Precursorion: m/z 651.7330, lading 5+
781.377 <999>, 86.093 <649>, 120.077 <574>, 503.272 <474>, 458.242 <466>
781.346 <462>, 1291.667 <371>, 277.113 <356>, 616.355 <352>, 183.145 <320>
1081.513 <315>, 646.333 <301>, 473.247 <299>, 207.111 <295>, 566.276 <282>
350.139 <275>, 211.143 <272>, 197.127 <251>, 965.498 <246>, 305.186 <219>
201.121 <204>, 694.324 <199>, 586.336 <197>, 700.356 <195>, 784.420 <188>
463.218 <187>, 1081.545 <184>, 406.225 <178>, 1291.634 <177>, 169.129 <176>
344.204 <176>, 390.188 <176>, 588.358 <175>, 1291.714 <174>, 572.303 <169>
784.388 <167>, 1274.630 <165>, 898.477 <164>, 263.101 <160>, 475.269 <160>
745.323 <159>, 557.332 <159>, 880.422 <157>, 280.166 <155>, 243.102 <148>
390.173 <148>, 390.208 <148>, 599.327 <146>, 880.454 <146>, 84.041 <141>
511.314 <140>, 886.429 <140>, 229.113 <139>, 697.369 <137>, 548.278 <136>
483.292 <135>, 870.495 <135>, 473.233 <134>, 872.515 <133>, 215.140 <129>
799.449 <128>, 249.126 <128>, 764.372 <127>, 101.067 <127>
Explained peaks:
305.186 y3
390.173 b4
406.225 y4
599.327 b6-NH3
616.355 b6
694.324 y6
781.346 y7
880.422 y8
1081.513 y10
1274.630 y12-NH3
1291.634 y12
Proposed sequence: FGGQLLSFDIGDQPVFEIPLSNVSQC(+57.02)TTGK (90%)
Elemental formula: C145H224N36O47S | Calculated monoisotopic mass: 3253.5965 Da | Mass error: +9.8 ppm | Matched intensity: 17% | Bonds covered: 9 of 29 | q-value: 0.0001 | Species: Homo sapiens | Neutral mass: 3253.629 Da | Order not shown by the fragments: F1-Q4, S7-I18, P19-L20, S21-N22, Q25-C26, T28-K30

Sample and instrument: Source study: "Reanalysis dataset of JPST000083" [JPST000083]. Origin (species): Homo sapiens. The peptides come from proteins digested with trypsin. Run on TripleTOF 5600.